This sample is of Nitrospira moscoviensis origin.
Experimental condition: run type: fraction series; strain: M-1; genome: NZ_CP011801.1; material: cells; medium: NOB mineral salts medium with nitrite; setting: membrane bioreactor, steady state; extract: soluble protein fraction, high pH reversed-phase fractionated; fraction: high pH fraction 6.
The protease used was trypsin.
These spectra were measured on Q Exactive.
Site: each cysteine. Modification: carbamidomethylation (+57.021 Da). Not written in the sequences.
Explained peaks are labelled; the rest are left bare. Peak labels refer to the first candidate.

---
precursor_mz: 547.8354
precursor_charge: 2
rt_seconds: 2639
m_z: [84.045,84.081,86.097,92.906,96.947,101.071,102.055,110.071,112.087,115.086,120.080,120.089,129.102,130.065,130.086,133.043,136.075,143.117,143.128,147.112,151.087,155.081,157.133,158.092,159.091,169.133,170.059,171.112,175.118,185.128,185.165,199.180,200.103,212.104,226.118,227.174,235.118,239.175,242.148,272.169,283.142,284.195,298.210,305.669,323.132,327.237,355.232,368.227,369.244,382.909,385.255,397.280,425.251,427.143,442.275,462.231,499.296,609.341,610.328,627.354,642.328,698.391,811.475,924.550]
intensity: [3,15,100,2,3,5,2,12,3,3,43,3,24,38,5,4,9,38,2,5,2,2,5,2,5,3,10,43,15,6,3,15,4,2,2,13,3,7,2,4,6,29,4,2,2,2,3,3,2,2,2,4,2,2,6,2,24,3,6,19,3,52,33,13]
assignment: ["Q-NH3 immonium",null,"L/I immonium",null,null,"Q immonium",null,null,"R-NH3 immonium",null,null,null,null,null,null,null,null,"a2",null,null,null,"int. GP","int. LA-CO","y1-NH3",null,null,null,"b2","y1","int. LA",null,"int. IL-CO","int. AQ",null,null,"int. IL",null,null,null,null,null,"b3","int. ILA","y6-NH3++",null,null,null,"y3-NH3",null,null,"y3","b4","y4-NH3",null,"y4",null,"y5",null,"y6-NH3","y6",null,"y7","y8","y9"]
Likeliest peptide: AVILAQGGPLR [firm, 99%]
PTMs: none | Formula: C49H87N15O13 | Precursor mass error: -4.1 ppm | Precursor neutral mass: 1093.656 Da